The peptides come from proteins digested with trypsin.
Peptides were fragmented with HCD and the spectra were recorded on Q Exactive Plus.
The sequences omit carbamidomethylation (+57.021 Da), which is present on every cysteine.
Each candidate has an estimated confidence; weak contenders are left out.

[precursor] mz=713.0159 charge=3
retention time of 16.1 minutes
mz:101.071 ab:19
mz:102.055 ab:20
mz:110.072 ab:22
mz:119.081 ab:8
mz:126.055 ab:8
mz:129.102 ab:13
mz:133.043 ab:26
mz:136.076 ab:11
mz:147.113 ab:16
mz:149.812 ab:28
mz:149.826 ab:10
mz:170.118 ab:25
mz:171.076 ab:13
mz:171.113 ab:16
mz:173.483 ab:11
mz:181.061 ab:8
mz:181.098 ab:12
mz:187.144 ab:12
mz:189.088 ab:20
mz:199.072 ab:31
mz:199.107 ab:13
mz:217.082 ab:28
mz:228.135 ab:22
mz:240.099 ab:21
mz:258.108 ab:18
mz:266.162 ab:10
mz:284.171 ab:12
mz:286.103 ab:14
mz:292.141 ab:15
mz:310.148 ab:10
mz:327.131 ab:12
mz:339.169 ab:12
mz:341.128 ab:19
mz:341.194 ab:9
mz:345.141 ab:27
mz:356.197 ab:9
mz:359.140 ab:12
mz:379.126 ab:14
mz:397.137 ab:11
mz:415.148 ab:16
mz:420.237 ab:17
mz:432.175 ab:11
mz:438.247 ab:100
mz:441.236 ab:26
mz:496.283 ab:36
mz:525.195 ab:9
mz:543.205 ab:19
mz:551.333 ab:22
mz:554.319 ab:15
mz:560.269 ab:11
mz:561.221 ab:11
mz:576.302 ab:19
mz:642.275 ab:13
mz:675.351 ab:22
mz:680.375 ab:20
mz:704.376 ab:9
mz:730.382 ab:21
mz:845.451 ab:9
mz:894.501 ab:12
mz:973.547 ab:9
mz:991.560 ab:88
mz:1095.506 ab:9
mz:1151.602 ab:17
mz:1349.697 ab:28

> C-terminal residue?
Lysine (K)

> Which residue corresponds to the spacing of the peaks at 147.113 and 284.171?
The spacing of 137.058 matches histidine (H), whose residue mass is 137.059.

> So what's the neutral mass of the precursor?
Evaluating 3 × (m/z − 1.00728) gives 2136.026 Da.

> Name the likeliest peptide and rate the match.
ESSEQVQPTCPK(hib)ELPGHK (0.90)

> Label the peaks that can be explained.
* 438.247 = y4+
* 991.560 = y8+
* 496.283 = y8++
* 199.072 = b2-H2O+
* 217.082 = b2+
* 1349.697 = y11+
* 345.141 = internal SEQ
* 133.043 = Imm-C(cam)
* 441.236 = internal PK(hib)E
* 675.351 = y11++
* 228.135 = internal QV
* 551.333 = y5+
* 110.072 = Imm-H
* 240.099 = internal EQ-H2O
* 730.382 = y12-H2O++
* 680.375 = y6+
* 189.088 = a2+
* 102.055 = a1+
* 543.205 = b5-H2O+
* 341.128 = internal PTC-H2O
* 576.302 = y9++
* 101.071 = Imm-Q
* 258.108 = internal EQ
* 420.237 = y4-H2O+
* 1151.602 = y9+
* 415.148 = b4-H2O+
* 171.113 = internal PT-CO
* 147.113 = y1+
* 292.141 = internal PGH
* 554.319 = internal PK(hib)EL
* 286.103 = b3-H2O+
* 129.102 = y1-H2O+
* 199.107 = internal PT
* 642.275 = b6-H2O+
* 359.140 = internal PTC
* 894.501 = y7+
* 181.098 = internal PT-H2O
* 284.171 = y2+
* 327.131 = internal SEQ-H2O
* 561.221 = b5+
* 432.175 = internal SSEQ
* 266.162 = y2-H2O+
* 341.194 = y3+
* 973.547 = y8-H2O+

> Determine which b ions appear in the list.
b2 and b5.

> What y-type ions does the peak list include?
y1, y2, y3, y4, y5, y6, y7, y8, y9 and y11.